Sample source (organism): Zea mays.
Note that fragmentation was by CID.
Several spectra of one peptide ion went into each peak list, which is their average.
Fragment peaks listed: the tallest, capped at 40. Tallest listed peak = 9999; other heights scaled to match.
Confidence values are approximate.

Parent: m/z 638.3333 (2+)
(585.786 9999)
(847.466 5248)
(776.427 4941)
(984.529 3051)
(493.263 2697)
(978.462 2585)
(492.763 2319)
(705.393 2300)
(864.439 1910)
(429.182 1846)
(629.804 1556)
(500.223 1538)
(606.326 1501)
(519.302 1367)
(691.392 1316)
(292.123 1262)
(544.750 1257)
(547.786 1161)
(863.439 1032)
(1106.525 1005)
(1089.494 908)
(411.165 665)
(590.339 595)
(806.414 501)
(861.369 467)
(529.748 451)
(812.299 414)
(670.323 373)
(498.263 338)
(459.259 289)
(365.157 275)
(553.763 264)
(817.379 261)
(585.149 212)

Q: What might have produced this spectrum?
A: YQHAAVFVNAR
Assignment confidence: almost certain
Runners-up: nothing close

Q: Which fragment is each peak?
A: [(292.123, "b2"), (411.165, "b3-H2O"), (429.182, "b3"), (459.259, "y4"), (492.763, "y9++"), (493.263, "y9++ isotope"), (500.223, "b4"), (606.326, "y5"), (629.804, "precursor-NH3++"), (670.323, "b6"), (705.393, "y6"), (776.427, "y7"), (817.379, "b7"), (847.466, "y8"), (984.529, "y9")]